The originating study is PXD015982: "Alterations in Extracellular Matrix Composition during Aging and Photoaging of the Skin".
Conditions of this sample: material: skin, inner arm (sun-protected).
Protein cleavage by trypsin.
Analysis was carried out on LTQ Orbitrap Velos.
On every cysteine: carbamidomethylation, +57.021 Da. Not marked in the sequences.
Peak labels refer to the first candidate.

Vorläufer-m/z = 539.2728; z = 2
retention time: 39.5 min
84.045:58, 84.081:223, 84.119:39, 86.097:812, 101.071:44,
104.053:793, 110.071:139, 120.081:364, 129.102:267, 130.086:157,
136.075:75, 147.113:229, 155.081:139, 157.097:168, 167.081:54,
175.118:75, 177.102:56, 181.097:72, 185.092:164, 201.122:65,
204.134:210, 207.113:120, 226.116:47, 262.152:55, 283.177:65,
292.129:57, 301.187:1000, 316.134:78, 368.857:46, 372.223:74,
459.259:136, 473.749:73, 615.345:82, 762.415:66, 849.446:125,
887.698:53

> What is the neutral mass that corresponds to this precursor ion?
M = (m/z − 1.00728) × 2 = 1076.531 Da.

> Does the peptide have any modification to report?
No reportable modification.

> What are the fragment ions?
147.113 (y1+ +K); 204.134 (y2+ +G); 301.187 (y3+ +P); 372.223 (y4+ +A); 459.259 (y5+ +S); 615.345 (y7+ +GV); 762.415 (y8+ +F); 849.446 (y9+ +S); 473.749 (y10++ +P); 316.134 (b3+ +MPS); 129.102 (y1-H2O+); 130.086 (y1-NH3+); 283.177 (y3-H2O+); 155.081 (internal-PG); 157.097 (internal-GV); 167.081 (internal-PS-H2O); 185.092 (internal-PS); 226.116 (internal-APG); 292.129 (internal-SFG); 84.081 (imm K-NH3); 104.053 (imm M); 120.081 (imm F)

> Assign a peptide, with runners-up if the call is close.
1. MPSFGVSAPGK (prob. 99%)

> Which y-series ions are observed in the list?
y1, y2, y3, y4, y5, y7, y8, y9 and y10.

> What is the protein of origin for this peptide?
Protein AHNAK2 (AHNAK2, Q8IVF2), residues 840 to 850.

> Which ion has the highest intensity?
The ion observed at m/z 301.187 is y3+. It represents the last 3 residues (PGK), charge 1+.

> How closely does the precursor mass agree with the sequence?
The calculated m/z equals 539.2735; accordingly, the error equals -1.3 ppm.